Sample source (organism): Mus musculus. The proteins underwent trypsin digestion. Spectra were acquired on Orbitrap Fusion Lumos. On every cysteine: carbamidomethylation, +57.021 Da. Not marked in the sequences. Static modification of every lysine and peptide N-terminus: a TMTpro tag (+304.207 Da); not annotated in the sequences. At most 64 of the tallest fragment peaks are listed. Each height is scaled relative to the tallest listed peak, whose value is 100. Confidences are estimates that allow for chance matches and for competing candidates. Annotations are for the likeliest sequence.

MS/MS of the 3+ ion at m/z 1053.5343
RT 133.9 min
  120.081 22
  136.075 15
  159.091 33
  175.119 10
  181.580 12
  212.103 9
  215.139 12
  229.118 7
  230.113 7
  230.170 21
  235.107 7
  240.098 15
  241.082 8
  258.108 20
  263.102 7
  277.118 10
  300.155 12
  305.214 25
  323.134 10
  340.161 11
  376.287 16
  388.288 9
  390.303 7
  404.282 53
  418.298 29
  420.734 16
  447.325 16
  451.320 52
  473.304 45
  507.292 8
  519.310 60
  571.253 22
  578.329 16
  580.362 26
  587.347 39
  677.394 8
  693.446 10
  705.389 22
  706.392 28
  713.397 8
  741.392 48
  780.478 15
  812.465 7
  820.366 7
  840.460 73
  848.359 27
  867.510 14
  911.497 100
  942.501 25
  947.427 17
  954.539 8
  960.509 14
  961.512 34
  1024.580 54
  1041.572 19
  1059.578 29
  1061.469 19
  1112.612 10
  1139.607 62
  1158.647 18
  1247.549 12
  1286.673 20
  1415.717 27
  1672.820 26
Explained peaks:
451.320  y1 +K
580.362  y2 +E
693.446  y3 +L
780.478  y4 +S
867.510  y5 +S
954.539  y6 +S
1041.572  y7 +S
1112.612  y8 +A
418.298  b1 +L
578.329  b2 +C
741.392  b3 +Y
840.460  b4 +V
911.497  b5 +A
1024.580  b6 +L
1139.607  b7 +D
1286.673  b8 +F
1415.717  b9 +E
1672.820  b11 +QE
390.303  a1
713.397  a3
812.465  a4
212.103  int. AAS-H2O
229.118  int. LD
230.113  int. AAS
235.107  int. DF-CO
240.098  int. EQ-H2O
258.108  int. EQ
263.102  int. DF
277.118  int. FE
300.155  int. ALD
120.081  imm F
136.075  imm Y
305.214  intact tag
Leading candidate: LCYVALDFEQEMATAASSSSLEK
Probability: 0.99
Monoisotopic mass: 3157.5808 Da; Precursor error: +0.1 ppm; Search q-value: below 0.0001; Order taken from the database: Q10-E11, M12-A15